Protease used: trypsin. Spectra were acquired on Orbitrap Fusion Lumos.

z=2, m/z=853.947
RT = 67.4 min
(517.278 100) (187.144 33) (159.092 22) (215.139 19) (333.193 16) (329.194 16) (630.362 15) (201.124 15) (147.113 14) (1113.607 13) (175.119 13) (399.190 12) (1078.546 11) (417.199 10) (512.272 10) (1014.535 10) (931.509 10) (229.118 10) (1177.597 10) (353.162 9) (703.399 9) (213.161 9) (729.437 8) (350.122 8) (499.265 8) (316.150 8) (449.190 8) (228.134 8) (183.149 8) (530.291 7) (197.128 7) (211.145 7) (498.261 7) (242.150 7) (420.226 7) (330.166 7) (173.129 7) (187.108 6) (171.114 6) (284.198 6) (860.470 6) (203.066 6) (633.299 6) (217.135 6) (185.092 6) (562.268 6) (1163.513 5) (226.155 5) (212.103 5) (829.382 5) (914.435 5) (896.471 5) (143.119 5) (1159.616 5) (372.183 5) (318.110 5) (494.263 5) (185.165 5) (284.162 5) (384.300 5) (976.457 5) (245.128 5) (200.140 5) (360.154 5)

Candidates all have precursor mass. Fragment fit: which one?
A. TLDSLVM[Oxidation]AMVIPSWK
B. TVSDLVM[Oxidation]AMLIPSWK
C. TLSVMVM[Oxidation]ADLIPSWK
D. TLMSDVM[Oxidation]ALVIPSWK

TLDSLVM[Oxidation]AMVIPSWK (A). Matched b and y fragment ions: 12 for A, 6 for B, 6 for C and 7 for D.

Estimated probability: 99%
Peak annotations:
147.11 y1
333.19 y2
420.23 y3
517.28 y4
630.36 y5
729.44 y6
860.47 y7
931.51 y8
1078.55 y9
215.14 b2
330.17 b3
417.20 b4
499.27 y4-H2O
197.13 b2-H2O
399.19 b4-H2O
512.27 b5-H2O
187.14 a2
173.13 int. SL-CO
183.15 int. IP-CO
185.09 int. PS
185.17 int. LV-CO
201.12 int. SL
203.07 int. DS
211.15 int. IP
213.16 int. LV
229.12 int. LD
316.15 int. LDS
350.12 int. M[Oxidation]AM
449.19 int. VM[Oxidation]AM
159.09 immonium W